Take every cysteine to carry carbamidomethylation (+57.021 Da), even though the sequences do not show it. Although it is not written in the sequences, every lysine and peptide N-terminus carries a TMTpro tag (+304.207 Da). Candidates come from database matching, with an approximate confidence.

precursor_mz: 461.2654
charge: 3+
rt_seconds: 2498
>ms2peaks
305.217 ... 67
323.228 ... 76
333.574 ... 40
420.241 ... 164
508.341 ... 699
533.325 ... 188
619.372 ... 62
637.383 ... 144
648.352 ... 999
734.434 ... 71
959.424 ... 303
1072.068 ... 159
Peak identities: y2 +GK at 508.341; y3 +E at 637.383; y4 +P at 734.434; b1 +D at 420.241; b2 +I at 533.325; b3 +D at 648.352; y3-H2O at 619.372
Best candidate: DIDPEGK
Probability correct: 0.99
Also possible: none found
Modifications: only the fixed ones
Precursor error: -0.2 ppm
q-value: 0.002
From protein: DNA-directed RNA polymerases I, II, and III subunit RPABC3 (POLR2H, P52434)
Order not fixed by the main ion series: G6-K7

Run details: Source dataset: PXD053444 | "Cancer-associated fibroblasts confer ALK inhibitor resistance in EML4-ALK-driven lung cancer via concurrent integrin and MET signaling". In terms of species, the sample is from Homo sapiens. Digestion: trypsin. Spectra from Q Exactive.